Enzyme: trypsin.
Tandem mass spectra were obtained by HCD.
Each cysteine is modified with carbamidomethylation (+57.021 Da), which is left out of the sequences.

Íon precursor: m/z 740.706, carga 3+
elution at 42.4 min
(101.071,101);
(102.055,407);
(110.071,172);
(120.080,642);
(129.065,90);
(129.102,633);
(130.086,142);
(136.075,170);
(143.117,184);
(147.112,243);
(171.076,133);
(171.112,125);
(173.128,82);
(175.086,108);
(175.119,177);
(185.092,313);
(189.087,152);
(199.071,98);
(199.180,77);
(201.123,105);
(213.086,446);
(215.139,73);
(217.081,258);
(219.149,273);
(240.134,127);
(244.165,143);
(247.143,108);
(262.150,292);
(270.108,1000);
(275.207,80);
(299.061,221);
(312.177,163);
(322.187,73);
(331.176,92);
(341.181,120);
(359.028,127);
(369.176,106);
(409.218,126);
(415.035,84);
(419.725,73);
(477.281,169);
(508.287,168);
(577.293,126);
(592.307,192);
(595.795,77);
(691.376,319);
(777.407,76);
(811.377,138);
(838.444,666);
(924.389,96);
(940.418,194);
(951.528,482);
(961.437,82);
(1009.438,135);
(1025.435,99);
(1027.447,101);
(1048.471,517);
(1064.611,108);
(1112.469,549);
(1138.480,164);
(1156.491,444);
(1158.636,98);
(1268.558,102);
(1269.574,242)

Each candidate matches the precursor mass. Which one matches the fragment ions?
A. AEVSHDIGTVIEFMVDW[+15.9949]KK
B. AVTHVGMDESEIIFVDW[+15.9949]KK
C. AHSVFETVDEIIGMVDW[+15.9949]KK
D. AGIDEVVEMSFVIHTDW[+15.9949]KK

B, i.e. AVTHVGMDESEIIFVDW[+15.9949]KK. Matched b and y ions: 5 for A, 17 for B, 5 for C and 5 for D.

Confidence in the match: good, 85%
Ions assigned: y1 (147.11), y2 (275.21), y3 (477.28), y4 (592.31), y5 (691.38), y6 (838.44), y6(2+) (419.73), y7 (951.53), y8 (1064.61), b2 (171.11), b4 (409.22), b5 (508.29), b8 (811.38), b9 (940.42), b10 (1027.45), b11 (1156.49), b12 (1269.57), y1-H2O (129.10), y1-NH3 (130.09), b10-H2O (1009.44), b11-H2O (1138.48), a2 (143.12), a3 (244.17), int. VT-CO (173.13), int. ES-CO (189.09), int. ES-H2O (199.07), int. VT (201.12), int. ES (217.08), int. FV-CO (219.15), int. FV (247.14), int. W[+15.9949]K (331.18), immonium E (102.06), immonium H (110.07), immonium F (120.08)